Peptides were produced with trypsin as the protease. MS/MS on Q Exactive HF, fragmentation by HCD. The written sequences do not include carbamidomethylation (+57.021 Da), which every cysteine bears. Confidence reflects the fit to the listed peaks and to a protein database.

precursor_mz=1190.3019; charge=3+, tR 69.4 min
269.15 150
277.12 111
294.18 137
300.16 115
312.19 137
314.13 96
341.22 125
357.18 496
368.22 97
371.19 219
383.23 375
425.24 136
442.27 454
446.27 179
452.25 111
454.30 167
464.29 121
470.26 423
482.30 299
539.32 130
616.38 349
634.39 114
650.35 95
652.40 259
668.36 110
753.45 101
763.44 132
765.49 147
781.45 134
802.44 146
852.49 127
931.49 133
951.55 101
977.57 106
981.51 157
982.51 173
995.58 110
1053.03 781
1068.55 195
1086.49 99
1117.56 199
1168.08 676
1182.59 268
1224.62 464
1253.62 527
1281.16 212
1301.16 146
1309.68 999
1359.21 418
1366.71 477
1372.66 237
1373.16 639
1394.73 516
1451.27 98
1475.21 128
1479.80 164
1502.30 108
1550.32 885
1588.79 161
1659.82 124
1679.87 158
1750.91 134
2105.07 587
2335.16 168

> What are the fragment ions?
446.27 is y4; 616.38 is y6; 802.44 is y8; 931.49 is y9; 1068.55 is y10; 1182.59 is y11; 1253.62 is y12; 1366.71 is y13; 1479.80 is y14; 1679.87 is y16; 1750.91 is y17; 2105.07 is y20; 1053.03 is y20^2; 1117.56 is y21^2; 2335.16 is y22; 1168.08 is y22^2; 1224.62 is y23^2; 1281.16 is y24^2; 1309.68 is y25^2; 1359.21 is y26^2; 1394.73 is y27^2; 1451.27 is y28^2; 1550.32 is y30^2; 300.16 is b3; 357.18 is b4; 470.26 is b5; 668.36 is b7; 781.45 is b8; 852.49 is b9; 951.55 is b10; 1301.16 is y25-NH3^2; 452.25 is b5-H2O; 650.35 is b7-H2O; 763.44 is b8-H2O; 442.27 is a5; 753.45 is a8; 294.18 is internal LPT-H2O; 312.19 is internal LPT; 341.22 is internal IAVG; 383.23 is internal PTIA; 482.30 is internal PTIAV; 539.32 is internal PTIAVG

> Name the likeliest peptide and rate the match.
AEVGLPTIAVGLITEPEQAEAIIANHEADAVSLAR (confidence 0.99)